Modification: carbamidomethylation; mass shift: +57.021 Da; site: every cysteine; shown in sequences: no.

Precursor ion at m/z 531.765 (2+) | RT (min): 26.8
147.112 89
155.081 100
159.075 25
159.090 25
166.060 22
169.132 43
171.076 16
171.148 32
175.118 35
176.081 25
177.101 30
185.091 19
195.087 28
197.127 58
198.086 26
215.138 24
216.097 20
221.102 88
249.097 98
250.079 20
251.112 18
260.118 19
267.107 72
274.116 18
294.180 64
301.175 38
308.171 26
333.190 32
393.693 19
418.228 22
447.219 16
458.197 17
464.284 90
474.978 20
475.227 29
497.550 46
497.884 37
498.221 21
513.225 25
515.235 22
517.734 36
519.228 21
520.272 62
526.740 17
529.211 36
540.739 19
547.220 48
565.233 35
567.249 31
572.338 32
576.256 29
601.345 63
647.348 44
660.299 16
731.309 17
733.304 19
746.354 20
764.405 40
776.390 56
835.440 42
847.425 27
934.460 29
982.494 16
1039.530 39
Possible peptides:
1. GASAESNIWK - very strong, 99%
Chemical formula: C46H71N13O16; Calculated monoisotopic mass: 1061.5142 Da; Intensity explained: 15%; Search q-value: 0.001; Source protein: Chlorophyll synthase (PTTT1_LOCUS12816, A0A8J9S379); Protein positions: 105-114; Species: Phaeodactylum tricornutum; Order taken from the database: G1-A2, S6-I8
Fragment ions: 147.112 -> y1, 159.090 -> imm. W, 198.086 -> b3-H2O, 216.097 -> b3, 333.190 -> y2, 647.348 -> y5, 776.390 -> y6, 847.425 -> y7, 934.460 -> y8

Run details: Sample species: Phaeodactylum tricornutum. The sample: material: cells. The peptides result from digestion with trypsin. Source instrument: Q Exactive Plus.